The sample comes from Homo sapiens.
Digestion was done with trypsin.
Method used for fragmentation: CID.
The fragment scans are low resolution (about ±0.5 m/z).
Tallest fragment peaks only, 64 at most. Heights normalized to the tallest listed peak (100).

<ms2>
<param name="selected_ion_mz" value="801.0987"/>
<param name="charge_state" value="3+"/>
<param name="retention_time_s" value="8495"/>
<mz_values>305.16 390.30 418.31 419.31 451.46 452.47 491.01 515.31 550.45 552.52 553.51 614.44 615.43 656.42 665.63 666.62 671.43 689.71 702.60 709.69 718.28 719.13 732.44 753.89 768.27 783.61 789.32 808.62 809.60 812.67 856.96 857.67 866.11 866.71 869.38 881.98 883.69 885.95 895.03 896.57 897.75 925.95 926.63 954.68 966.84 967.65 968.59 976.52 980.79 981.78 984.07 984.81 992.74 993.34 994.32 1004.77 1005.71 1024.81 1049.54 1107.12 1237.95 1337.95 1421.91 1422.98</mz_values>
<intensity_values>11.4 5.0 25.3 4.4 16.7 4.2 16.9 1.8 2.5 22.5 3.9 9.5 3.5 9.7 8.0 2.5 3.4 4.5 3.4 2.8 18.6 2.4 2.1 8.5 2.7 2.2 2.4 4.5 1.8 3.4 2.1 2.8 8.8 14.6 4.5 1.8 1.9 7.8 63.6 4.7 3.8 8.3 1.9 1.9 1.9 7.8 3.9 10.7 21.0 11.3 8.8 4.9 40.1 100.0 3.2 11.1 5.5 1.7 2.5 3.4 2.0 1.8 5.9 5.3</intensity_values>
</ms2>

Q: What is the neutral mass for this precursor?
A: 2400.274 Da = 3 × (m/z − 1.00728).

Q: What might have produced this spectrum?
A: [Acetyl]-M[Oxidation]DLPVGPGAAGPSNVPAFLTK[TMTpro]
Probability correct: 0.99

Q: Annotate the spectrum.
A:
* 451.46 = y1+
* 552.52 = y2+
* 665.63 = y3+
* 812.67 = y4+
* 883.69 = y5+
* 980.79 = y6+
* 491.01 = y6++
* 689.71 = y10++
* 718.28 = y11++
* 753.89 = y12++
* 789.32 = y13++
* 866.11 = y15++
* 992.74 = y18++
* 1049.54 = y19++
* 305.16 = b2+
* 418.31 = b3+
* 515.31 = b4+
* 614.44 = b5+
* 671.43 = b6+
* 896.57 = b9+
* 967.65 = b10+
* 1421.91 = b15+
* 925.95 = b19++
* 702.60 = b15-H2O++
* 390.30 = a3+
* 419.31 = b3+ isotope
* 452.47 = y1+ isotope
* 553.51 = y2+ isotope
* 615.43 = b5+ isotope
* 666.62 = y3+ isotope
* 968.59 = b10+ isotope
* 981.78 = y6+ isotope
* 1422.98 = b15+ isotope

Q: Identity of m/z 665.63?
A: The peak at m/z 665.63 comes from y3+, that is, the last 3 residues (LTK), charge 1+.

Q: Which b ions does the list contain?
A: b2, b3, b4, b5, b6, b9, b10, b15 and b19.